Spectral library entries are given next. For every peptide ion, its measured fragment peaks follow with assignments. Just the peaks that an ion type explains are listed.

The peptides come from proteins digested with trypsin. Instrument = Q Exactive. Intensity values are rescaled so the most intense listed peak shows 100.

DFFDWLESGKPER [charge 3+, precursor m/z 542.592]
120.081	81	imm. F
157.108	2	y1-H2O
159.092	42	imm. W
175.119	9	y1
235.108	100	a2
263.103	17	b2
272.176	8	int. WL-CO
274.119	4	int. DW-CO
300.171	2	int. WL
302.113	16	int. DW
401.215	14	y3
449.182	6	int. FDW
586.331	7	y5
673.364	19	y6
784.392	3	y7-H2O
802.406	30	y7
915.489	12	y8
Confidence in the match: 0.99

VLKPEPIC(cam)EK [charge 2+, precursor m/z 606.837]
84.045	2	imm. E-H2O
84.082	21	imm. K-NH3
86.097	11	imm. L/I
101.108	1	imm. K
129.103	100	y1-H2O
130.087	2	y1-NH3
133.043	2	imm. C(cam)
147.113	5	y1
185.165	14	a2
213.160	3	b2
258.145	2	y2-H2O
324.156	1	int. PEP
371.176	2	int. PIC(cam)
436.186	5	y3
500.218	2	int. EPIC(cam)
646.324	19	y5
726.314	1	int. PEPIC(cam)E
775.366	2	y6
854.409	1	y7-H2O
872.419	27	y7
1000.515	4	y8
Confidence in the match: 0.99

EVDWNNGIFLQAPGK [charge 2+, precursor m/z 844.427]
120.081	3	imm. F
129.103	10	y1-H2O
130.086	4	y1-NH3
141.102	1	int. AP-CO
147.113	13	y1
155.081	3	int. PG
159.092	37	imm. W
169.097	4	int. AP
186.124	3	y2-H2O
201.123	28	a2
204.134	18	y2
211.108	16	b2-H2O
229.093	3	int. NN
229.118	4	b2
242.150	1	int. LQ
274.119	11	int. DW-CO
283.176	6	y3-H2O
285.156	4	int. NGI
286.115	3	int. NNG
301.130	4	int. WN
301.187	100	y3
302.113	12	int. DW
326.134	18	b3-H2O
344.145	11	b3
354.177	3	int. QAPG
354.213	4	y4-H2O
372.224	37	y4
389.218	5	int. FLQ
416.156	4	int. DWN
460.255	3	int. FLQA
483.256	7	y5-NH3
500.283	11	y5
512.214	4	b4-H2O
613.367	13	y6
740.300	1	b6-H2O
760.436	27	y7
797.322	8	b7-H2O
798.304	1	b7-NH3
873.519	4	y8
930.541	13	y9
1044.584	12	y10
1141.598	3	y11-NH3
1158.627	12	y11
1459.730	1	y13
Confidence in the match: 0.99

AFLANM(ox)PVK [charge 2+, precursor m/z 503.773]
70.066	17	imm. P
72.082	25	imm. V
84.082	11	imm. K-NH3
86.097	82	imm. L/I
87.056	4	imm. N
120.081	100	imm. F
129.103	15	y1-H2O
130.087	9	y1-NH3
147.113	24	y1
157.134	16	int. LA-CO
169.134	6	int. PV-CO
185.129	8	int. LA
191.118	99	a2
197.129	4	int. PV
219.113	44	b2
233.165	9	int. FL-CO
261.161	2	int. FL
262.086	2	int. NM(ox)
299.171	3	int. LAN
332.197	6	b3
333.123	3	int. ANM(ox)
343.234	25	y3
426.271	3	y4-CH4SO
446.207	3	int. LANM(ox)
490.270	5	y4
540.314	5	y5-CH4SO
604.313	11	y5
611.352	23	y6-CH4SO
675.351	25	y6
724.436	30	y7-CH4SO
788.435	18	y7
Confidence in the match: 0.99

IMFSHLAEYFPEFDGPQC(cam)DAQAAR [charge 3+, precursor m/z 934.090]
199.108	32	int. PE-CO
227.103	87	int. PE
245.128	9	b2
246.156	33	y2
317.193	36	y3
374.170	13	int. FPE
428.223	8	y4-NH3
445.251	14	y4
489.199	69	int. PEFD
516.289	64	y5
616.291	18	b5
631.315	44	y6
729.374	39	b6
791.347	68	y7
919.403	11	y8
929.455	54	b8
1016.454	47	y9
1073.479	100	y10
1092.518	72	b9
1188.504	35	y11
1211.592	14	a10
1239.585	72	b10
1335.570	11	y12
1446.603	11	y13-H2O
1464.615	9	y13
1561.664	15	y14
Confidence in the match: 0.99